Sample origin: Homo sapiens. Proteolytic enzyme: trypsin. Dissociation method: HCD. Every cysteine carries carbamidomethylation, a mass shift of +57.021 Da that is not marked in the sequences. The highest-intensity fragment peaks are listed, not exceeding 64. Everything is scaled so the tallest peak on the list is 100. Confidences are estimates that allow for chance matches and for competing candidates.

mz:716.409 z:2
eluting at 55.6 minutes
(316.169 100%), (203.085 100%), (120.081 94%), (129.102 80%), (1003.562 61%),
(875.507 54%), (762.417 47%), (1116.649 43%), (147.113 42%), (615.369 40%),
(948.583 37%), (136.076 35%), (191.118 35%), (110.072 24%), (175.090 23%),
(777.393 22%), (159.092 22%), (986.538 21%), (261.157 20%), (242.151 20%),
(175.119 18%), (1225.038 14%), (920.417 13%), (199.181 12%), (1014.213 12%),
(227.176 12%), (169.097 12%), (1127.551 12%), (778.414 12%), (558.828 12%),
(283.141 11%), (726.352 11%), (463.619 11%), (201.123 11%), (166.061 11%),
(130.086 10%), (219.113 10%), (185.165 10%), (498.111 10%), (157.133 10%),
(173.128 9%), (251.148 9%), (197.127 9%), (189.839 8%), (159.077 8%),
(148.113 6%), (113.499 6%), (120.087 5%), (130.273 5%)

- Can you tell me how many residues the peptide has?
  It has 12 residues.

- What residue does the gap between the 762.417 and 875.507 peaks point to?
  The gap is 113.090, which matches leucine or isoleucine (L/I), residue mass 113.084.

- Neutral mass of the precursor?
  Neutral mass = 2 × (m/z − 1.00728) = 1430.803 Da.

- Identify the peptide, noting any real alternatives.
  1. MAILQIMKELNK (0.99)

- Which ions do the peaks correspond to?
  147.11 y1
261.16 y2
762.42 y6
875.51 y7
1003.56 y8
1116.65 y9
558.83 y9++
615.37 y10++
203.09 b2
316.17 b3
129.10 y1-H2O
130.09 y1-NH3
986.54 y8-NH3
175.09 a2
199.18 int(IL-CO)
227.18 int(IL)
242.15 int(LQ)

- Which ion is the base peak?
  m/z 316.169 is b3: the first 3 residues (MAI), charge 1+.

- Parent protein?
  Transcription intermediary factor 1-beta (TRIM28, Q13263), residues 297 to 308.

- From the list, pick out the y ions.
  y1, y2, y6, y7, y8, y9 and y10.